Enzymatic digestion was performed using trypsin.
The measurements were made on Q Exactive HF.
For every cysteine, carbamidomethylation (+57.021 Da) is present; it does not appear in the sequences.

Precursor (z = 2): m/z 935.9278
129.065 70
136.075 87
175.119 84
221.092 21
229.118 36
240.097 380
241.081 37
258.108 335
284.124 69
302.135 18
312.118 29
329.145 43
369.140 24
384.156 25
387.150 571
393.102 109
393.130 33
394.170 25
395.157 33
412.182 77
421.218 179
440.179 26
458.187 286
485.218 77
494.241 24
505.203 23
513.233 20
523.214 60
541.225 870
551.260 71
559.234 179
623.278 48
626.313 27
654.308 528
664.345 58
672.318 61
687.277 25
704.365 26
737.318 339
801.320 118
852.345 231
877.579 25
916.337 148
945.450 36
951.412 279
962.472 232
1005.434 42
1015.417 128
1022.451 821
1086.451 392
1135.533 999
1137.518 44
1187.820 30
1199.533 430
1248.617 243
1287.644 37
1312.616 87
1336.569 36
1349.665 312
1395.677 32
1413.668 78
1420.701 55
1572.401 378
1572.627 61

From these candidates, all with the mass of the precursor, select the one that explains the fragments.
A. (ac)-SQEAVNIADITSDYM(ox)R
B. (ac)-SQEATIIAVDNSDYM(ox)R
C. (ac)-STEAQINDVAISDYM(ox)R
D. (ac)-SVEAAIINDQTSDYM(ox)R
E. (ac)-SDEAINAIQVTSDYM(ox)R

B, namely (ac)-SQEATIIAVDNSDYM(ox)R. Looking at matched b and y ions, we get 7 for A, 15 for B, 7 for C, 4 for D and 3 for E.

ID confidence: 99%
Annotated peaks: Imm-Y 136.075, y1 175.119, b2-H2O 240.097, b2-NH3 241.081, b2 258.108, int EAT-H2O 284.124, int EAT 302.135, int QEA 329.145, b3-H2O 369.140, b3 387.150, y3-CH4SO 421.218, b4-H2O 440.179, b4 458.187, y3 485.218, b5-H2O 541.225, b5 559.234, y5-CH4SO 623.278, b6-H2O 654.308, b6 672.318, y5 687.277, y6-CH4SO 737.318, y6 801.320, y7-CH4SO 852.345, y7 916.337, y8-CH4SO 951.412, y8 1015.417, y9-CH4SO 1022.451, y9 1086.451, y10-CH4SO 1135.533, y10 1199.533, y11-CH4SO 1248.617, y11 1312.616, y12-CH4SO 1349.665, y12 1413.668, y13-CH4SO 1420.701